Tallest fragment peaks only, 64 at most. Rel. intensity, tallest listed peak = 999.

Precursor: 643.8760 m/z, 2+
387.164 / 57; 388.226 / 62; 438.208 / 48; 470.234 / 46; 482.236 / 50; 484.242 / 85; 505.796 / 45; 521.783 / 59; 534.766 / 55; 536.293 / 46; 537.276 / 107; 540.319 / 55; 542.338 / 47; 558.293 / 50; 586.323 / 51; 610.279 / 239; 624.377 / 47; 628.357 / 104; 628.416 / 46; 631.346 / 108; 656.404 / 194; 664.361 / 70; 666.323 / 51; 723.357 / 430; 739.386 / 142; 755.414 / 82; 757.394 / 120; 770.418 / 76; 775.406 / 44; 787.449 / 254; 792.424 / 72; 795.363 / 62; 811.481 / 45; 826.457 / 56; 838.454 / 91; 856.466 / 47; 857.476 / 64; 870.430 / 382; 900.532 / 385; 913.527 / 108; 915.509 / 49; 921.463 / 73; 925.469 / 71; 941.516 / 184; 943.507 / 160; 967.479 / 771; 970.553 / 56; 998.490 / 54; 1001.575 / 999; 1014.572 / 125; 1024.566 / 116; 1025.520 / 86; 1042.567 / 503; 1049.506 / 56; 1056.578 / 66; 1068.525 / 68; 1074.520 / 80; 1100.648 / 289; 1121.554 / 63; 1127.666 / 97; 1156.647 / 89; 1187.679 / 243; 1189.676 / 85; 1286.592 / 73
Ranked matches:
1) VSVTIRPGMTLL: 99%
Calculated mass: 1285.7428 Da
Error: -4.2 ppm
Measured neutral mass: 1285.737 Da
Order taken from the database: P7-M9
Interpreted peaks:
387.164 / 57 unassigned; 388.226 / 62 unassigned; 438.208 / 48 unassigned; 470.234 / 46 unassigned; 482.236 / 50 unassigned; 484.242 / 85 unassigned; 505.796 / 45 unassigned; 521.783 / 59 b10++; 534.766 / 55 unassigned; 536.293 / 46 unassigned; 537.276 / 107 unassigned; 540.319 / 55 unassigned; 542.338 / 47 unassigned; 558.293 / 50 unassigned; 586.323 / 51 unassigned; 610.279 / 239 unassigned; 624.377 / 47 unassigned; 628.357 / 104 unassigned; 628.416 / 46 a6; 631.346 / 108 y6; 656.404 / 194 b6; 664.361 / 70 unassigned; 666.323 / 51 unassigned; 723.357 / 430 unassigned; 739.386 / 142 unassigned; 755.414 / 82 unassigned; 757.394 / 120 unassigned; 770.418 / 76 y7-NH3; 775.406 / 44 unassigned; 787.449 / 254 y7; 792.424 / 72 unassigned; 795.363 / 62 unassigned; 811.481 / 45 unassigned; 826.457 / 56 unassigned; 838.454 / 91 unassigned; 856.466 / 47 unassigned; 857.476 / 64 unassigned; 870.430 / 382 unassigned; 900.532 / 385 y8; 913.527 / 108 a9; 915.509 / 49 unassigned; 921.463 / 73 unassigned; 925.469 / 71 unassigned; 941.516 / 184 b9; 943.507 / 160 unassigned; 967.479 / 771 unassigned; 970.553 / 56 unassigned; 998.490 / 54 unassigned; 1001.575 / 999 y9; 1014.572 / 125 a10; 1024.566 / 116 b10-H2O; 1025.520 / 86 unassigned; 1042.567 / 503 b10; 1049.506 / 56 unassigned; 1056.578 / 66 unassigned; 1068.525 / 68 unassigned; 1074.520 / 80 unassigned; 1100.648 / 289 y10; 1121.554 / 63 unassigned; 1127.666 / 97 unassigned; 1156.647 / 89 unassigned; 1187.679 / 243 y11; 1189.676 / 85 unassigned; 1286.592 / 73 unassigned

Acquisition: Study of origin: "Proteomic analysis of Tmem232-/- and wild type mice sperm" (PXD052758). The sample was prepared from Mus musculus. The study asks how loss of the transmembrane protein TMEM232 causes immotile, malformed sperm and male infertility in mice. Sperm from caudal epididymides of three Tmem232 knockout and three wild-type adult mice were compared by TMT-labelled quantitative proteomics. Digested with trypsin. The mass spectrometer was timsTOF Pro. Fragments with a clear isotope pattern were recalculated as singly charged ions.